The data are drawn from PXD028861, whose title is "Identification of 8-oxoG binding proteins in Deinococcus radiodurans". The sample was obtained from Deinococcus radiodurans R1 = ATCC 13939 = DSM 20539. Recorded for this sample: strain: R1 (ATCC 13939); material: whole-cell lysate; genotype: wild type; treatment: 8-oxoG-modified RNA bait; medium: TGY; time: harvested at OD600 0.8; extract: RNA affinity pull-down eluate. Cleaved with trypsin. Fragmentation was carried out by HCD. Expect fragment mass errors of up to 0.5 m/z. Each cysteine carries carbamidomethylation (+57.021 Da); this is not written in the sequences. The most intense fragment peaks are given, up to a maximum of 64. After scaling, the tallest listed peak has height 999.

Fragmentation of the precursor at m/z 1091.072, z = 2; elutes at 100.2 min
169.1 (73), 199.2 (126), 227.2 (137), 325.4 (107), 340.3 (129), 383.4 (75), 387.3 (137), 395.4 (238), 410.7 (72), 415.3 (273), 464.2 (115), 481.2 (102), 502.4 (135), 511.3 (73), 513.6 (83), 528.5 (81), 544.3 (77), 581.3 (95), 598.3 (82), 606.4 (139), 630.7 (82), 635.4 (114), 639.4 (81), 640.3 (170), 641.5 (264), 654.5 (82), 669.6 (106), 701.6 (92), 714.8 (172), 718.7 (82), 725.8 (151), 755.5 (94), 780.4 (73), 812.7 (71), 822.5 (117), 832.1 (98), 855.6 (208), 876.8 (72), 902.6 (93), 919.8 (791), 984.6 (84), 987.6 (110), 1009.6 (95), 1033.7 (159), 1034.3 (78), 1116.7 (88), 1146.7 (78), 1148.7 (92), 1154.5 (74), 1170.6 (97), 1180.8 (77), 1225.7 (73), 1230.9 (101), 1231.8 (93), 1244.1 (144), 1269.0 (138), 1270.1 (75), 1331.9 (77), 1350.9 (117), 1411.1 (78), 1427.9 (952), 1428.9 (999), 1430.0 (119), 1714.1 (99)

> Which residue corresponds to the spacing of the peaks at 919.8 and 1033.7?
Subtraction gives 113.9, which matches the residue mass of asparagine (N) (114.0).

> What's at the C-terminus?
Arginine (R).

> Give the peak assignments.
581.3: y4, 822.5: y7, 919.8: y8, 1033.7: y9, 1146.7: y10, 1427.9: y13, 714.8: y13²⁺, 227.2: b2, 340.3: b3, 641.5: b6, 1148.7: b11, 902.6: y8-NH3, 1225.7: y11-H2O, 199.2: a2, 1331.9: a13, 1428.9: a14

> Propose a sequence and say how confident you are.
IILEGDIPSPINPPSGCVFR
Conf.: almost certain

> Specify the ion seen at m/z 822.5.
m/z 822.5: y7, the last 7 residues (PSGCVFR), charge 1+.